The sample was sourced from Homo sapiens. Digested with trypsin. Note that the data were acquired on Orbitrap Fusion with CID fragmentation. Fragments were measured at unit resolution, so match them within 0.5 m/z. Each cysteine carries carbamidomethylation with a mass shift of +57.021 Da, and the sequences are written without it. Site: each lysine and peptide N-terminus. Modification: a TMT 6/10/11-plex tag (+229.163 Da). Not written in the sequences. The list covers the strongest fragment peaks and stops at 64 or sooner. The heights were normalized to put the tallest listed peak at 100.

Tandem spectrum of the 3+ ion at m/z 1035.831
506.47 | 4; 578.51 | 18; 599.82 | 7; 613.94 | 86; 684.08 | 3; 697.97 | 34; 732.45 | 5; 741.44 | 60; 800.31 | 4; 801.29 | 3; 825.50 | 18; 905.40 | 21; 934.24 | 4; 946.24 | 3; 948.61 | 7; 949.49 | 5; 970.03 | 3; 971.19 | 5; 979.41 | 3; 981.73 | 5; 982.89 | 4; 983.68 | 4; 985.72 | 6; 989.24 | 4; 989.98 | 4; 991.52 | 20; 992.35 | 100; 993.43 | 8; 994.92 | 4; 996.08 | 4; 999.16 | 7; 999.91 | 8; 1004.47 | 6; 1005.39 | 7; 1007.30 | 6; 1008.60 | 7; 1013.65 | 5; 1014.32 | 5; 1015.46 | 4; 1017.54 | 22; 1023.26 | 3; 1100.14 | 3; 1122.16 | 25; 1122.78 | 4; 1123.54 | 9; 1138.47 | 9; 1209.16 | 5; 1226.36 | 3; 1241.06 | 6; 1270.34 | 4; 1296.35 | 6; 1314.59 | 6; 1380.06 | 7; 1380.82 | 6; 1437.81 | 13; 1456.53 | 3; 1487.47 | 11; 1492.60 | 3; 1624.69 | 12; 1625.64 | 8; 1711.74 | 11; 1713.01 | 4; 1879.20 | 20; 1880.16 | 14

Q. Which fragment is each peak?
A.
1456.53,y13+
1624.69,y15+ +PA
1711.74,y16+ +S
506.47,b8++
578.51,b10++ +SG
613.94,b11++ +A
697.97,b13++ +PA
741.44,b14++ +S
825.50,b16++ +PA
905.40,b17++ +C
992.35,b19++ +SS
1241.06,b24++
1314.59,b25++ +F
1437.81,b27++ +MD
1487.47,b28++ +V
732.45,b14-H2O++
1625.64,y15+ iso1

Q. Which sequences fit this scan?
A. RLLSPAGSSGAPASPACSSPPSSEFMDVN
Probability correct: 99%
Alternatives: nothing close

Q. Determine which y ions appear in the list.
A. y13, y15 and y16.